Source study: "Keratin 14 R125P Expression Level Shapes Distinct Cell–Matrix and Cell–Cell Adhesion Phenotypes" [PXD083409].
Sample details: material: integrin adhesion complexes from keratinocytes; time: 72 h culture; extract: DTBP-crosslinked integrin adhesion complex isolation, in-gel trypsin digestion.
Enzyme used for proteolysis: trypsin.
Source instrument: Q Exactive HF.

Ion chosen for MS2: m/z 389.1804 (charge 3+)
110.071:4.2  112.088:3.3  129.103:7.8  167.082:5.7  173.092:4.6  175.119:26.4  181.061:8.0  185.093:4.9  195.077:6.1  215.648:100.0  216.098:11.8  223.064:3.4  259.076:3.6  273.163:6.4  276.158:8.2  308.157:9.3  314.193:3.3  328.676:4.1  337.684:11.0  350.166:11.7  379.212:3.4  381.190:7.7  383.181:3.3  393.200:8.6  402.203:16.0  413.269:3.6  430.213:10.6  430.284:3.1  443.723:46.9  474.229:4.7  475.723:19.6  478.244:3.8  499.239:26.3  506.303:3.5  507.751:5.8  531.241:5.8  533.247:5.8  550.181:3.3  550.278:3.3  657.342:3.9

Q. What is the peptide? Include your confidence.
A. SQM(ox)EEDVRR [0.99]

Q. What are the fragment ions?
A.
112.09	immonium R-17
175.12	y(1)
215.65	y(3)(2+)
216.10	b(2)
273.16	y(4)(2+)
314.19	y(2)-17
328.68	y(5)-18(2+)
337.68	y(5)(2+)
383.18	parent-18(3+)
393.20	y(6)-18(2+)
402.20	y(6)(2+)
443.72	y(7)-64(2+)
475.72	y(7)(2+)
531.24	y(8)-17(2+)

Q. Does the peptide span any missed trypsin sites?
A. 1, on the C-terminal side of R8.

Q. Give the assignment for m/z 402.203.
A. Assignment for m/z 402.203: y(6)(2+), i.e. the last 6 residues (EEDVRR), charge 2+.

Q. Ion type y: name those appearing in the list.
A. y1, y3, y4, y5, y6 and y7.